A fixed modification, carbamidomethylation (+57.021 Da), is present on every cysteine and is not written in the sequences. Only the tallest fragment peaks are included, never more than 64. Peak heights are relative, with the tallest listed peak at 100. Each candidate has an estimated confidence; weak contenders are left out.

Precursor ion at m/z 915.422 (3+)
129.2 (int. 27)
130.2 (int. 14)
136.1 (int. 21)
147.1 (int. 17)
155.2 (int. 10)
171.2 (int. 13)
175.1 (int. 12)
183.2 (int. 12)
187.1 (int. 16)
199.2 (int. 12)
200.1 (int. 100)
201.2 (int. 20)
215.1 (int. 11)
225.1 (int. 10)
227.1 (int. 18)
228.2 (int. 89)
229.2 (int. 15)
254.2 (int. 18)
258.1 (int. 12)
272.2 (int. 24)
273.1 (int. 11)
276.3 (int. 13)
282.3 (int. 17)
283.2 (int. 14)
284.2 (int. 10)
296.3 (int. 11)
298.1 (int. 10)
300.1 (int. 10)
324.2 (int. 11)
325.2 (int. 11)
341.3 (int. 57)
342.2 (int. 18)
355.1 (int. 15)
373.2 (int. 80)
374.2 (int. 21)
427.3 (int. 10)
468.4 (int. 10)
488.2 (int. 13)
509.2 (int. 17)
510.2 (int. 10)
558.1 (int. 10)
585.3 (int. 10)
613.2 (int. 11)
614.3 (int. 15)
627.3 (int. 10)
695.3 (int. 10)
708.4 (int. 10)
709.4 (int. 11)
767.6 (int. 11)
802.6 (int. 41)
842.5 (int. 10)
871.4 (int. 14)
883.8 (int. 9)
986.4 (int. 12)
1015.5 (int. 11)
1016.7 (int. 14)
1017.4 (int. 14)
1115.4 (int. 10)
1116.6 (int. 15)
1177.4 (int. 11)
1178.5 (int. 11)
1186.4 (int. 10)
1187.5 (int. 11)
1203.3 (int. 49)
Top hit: NLIPPTMWGYNDDIKDYGYDPEK - very high, 99%
Chemical formula: C125H178N28O40S | Share of listed intensity explained: 42% | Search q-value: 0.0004 | Order not fixed by the main ion series: N1-L2, P4-M7, W8-D13, I14-K15, G18-Y19
Annotated peaks: 136.1 (immonium Y), 147.1 (y1), 200.1 (a2), 228.2 (b2), 258.1 (y2-H2O), 276.3 (y2), 324.2 (b3-NH3), 341.3 (b3), 373.2 (y3), 374.2 (y3 isotope), 488.2 (y4), 614.3 (y10^2), 708.4 (y6), 767.6 (b7), 871.4 (y7), 986.4 (y8)

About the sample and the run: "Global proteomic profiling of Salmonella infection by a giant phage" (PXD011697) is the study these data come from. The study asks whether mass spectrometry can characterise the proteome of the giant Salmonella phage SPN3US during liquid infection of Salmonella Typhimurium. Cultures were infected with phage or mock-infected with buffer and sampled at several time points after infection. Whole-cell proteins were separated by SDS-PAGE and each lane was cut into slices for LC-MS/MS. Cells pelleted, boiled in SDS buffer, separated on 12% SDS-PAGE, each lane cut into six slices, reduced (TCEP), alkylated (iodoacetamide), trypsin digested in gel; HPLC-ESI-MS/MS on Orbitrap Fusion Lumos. Sample details: organism: Salmonella enterica serovar Typhimurium; material: cells; medium: M9CA medium with glucose. Protein cleavage by trypsin. Data acquired on Orbitrap Fusion Lumos. Low-resolution MS/MS; allow 0.5 m/z on fragment masses.